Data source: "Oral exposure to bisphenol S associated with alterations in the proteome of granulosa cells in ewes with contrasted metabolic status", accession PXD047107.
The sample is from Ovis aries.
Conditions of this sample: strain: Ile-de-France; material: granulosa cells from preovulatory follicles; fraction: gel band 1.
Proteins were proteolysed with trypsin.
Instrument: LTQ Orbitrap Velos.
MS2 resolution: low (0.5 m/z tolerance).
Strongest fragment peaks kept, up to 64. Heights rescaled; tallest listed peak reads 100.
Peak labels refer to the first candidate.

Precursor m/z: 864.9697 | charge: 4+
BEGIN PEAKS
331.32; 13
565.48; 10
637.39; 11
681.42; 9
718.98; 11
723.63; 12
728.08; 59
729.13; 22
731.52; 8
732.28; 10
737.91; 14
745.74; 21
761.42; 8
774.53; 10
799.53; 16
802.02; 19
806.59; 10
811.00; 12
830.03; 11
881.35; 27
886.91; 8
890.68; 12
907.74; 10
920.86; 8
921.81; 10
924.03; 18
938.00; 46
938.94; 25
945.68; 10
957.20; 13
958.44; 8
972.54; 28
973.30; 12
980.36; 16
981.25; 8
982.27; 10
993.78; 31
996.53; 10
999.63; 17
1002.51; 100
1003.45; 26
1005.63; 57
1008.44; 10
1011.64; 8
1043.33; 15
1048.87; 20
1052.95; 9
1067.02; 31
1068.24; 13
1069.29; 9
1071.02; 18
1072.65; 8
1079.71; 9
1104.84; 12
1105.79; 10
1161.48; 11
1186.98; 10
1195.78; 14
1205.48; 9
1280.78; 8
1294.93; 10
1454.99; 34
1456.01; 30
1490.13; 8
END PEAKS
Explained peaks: y3+ +ALK = 331.32 | y9+ = 1048.87 | y13+ = 1454.99 | y13++ = 728.08 | y28+++ = 1011.64 | b14++ = 745.74 | b15++ +I = 802.02 | b17++ +TG = 881.35 | b18++ +L = 938.00 | b19++ +E = 1002.51 | b23++ = 1205.48 | b30+++ = 1067.02 | b28+++ or y28-H2O+++ = 1005.63 | y13+ isotope = 1456.01
Candidate sequences:
  EVVPRPRPGVTEATITGLEPGTEYTIQVIALK and a sodium ion in place of a proton (+21.982 Da), position not fixed by the fragments (0.40)
Neutral mass: 3455.850 Da